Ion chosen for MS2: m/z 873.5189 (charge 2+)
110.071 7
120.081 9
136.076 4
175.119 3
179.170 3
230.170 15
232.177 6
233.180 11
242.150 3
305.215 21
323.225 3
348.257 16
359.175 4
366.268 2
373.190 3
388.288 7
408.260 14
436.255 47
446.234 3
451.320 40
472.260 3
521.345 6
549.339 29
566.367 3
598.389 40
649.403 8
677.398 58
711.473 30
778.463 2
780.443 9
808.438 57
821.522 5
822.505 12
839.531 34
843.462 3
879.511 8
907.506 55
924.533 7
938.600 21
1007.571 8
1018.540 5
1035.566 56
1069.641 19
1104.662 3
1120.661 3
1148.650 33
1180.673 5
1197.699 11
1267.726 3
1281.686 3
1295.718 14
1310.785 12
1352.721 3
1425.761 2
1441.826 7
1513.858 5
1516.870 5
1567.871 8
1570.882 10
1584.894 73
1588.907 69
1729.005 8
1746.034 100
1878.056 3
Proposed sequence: (+304.21)-MLQMVQLFK(+304.21)
P(correct): 99%
Modifications: a TMTpro tag on the N-terminus and a TMTpro tag on K9 | Molecular formula: C68[13C]14H138N14[15N]4O18S2 | Matched intensity: 73% | Bond coverage: 8 of 8 | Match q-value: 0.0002
Annotated peaks:
| m/z | ion |
|---|---|
| 120.08 | imm. F |
| 242.15 | int. LQ |
| 305.22 | intact tag |
| 359.18 | int. QMV |
| 373.19 | int. LQM |
| 408.26 | a1 |
| 436.26 | b1 |
| 451.32 | y1 |
| 472.26 | int. LQMV |
| 521.35 | a2 |
| 549.34 | b2 |
| 598.39 | y2 |
| 649.40 | a3 |
| 677.40 | b3 |
| 711.47 | y3 |
| 780.44 | a4 |
| 808.44 | b4 |
| 821.52 | y4-H2O |
| 822.51 | y4-NH3 |
| 839.53 | y4 |
| 879.51 | a5 |
| 907.51 | b5 |
| 938.60 | y5 |
| 1007.57 | a6 |
| 1018.54 | b6-NH3 |
| 1035.57 | b6 |
| 1069.64 | y6 |
| 1120.66 | a7 |
| 1148.65 | b7 |
| 1180.67 | y7-NH3 |
| 1197.70 | y7 |
| 1267.73 | a8 |
| 1295.72 | b8 |
| 1310.79 | y8 |
| 1746.03 | p |

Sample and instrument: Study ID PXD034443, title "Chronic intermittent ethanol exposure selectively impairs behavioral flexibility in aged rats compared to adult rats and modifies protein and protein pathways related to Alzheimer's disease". Organism: Rattus norvegicus. The sample: material: hippocampus; time: aged (70 weeks old at start); tmt mix: ethanol gavage and water gavage rats; fraction: 7. The sample was digested using trypsin. Source instrument: Q Exactive HF.